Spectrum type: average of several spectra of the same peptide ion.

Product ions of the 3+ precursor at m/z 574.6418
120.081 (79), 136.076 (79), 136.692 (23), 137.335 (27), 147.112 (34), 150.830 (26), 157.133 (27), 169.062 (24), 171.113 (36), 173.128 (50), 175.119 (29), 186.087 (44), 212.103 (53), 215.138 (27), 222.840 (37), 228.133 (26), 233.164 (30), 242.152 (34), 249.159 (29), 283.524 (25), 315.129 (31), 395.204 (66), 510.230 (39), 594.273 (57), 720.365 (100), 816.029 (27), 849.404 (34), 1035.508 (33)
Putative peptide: QIEILYIEPIDGYR - strong
Formula: C80H124N18O24; Calculated monoisotopic mass: 1720.9036 Da; Explained intensity: 34%; Source protein: Glucans biosynthesis protein D (mdoD, P40120); Taxon: Escherichia coli; Order taken from the database: Q1-I2, E3-I7, P9-I10, G12-Y13
Interpreted peaks: 175.119: y(1)+, 395.204: y(3)+, 510.230: y(4)+, 720.365: y(6)+, 849.404: y(7)+, 242.152: b(2)+, 136.076: imm. Y

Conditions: This one is from Escherichia coli. Frag. method: HCD.